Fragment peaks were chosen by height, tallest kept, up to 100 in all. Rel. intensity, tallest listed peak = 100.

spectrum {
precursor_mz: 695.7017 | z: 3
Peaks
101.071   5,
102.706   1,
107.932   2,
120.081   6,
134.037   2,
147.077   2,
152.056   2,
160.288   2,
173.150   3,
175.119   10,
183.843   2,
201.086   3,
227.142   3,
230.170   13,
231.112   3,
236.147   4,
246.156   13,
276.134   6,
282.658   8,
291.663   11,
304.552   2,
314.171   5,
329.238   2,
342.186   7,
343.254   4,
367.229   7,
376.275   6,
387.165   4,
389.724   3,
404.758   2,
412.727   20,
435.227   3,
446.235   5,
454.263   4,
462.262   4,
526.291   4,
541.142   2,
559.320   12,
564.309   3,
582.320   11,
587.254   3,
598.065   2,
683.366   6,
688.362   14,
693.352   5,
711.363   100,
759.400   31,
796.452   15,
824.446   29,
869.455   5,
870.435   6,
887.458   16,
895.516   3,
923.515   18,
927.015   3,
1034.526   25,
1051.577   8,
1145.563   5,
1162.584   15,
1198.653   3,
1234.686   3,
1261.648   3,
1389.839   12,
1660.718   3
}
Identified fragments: 175.119 (y1), 246.156 (y2), 446.235 (y4), 559.320 (y5), 688.362 (y6), 759.400 (y7), 887.458 (y8), 1034.526 (y9), 1162.584 (y10), 1261.648 (y11), 367.229 (b1), 454.263 (b2), 582.320 (b3), 291.663 (b3++), 711.363 (b4), 824.446 (b5), 412.727 (b5++), 923.515 (b6), 462.262 (b6++), 1051.577 (b7), 526.291 (b7++), 869.455 (y8-H2O), 870.435 (y8-NH3), 435.227 (y8-H2O++), 1145.563 (y10-NH3), 564.309 (b3-H2O), 282.658 (b3-H2O++), 693.352 (b4-H2O), 683.366 (a4), 796.452 (a5), 895.516 (a6), 201.086 (internal-AE), 276.134 (internal-QF), 314.171 (internal-AEL), 101.071 (imm(Q)), 120.081 (imm(F)), 230.170 (intact tag)
Possible identities:
#1 (tmt)-HSQEIVQFQAELAEAR	0.99
PTMs: a TMT 6/10/11-plex tag on the N-terminus
Formula: C88[13C]4H146N25[15N]O29
Error: -1.0 ppm
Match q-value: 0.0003
Order taken from the database: A13-E14

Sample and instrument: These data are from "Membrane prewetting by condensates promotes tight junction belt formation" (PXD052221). The analysed material came from Canis lupus familiaris. Digest: trypsin. Acquisition was done on Orbitrap Fusion Lumos.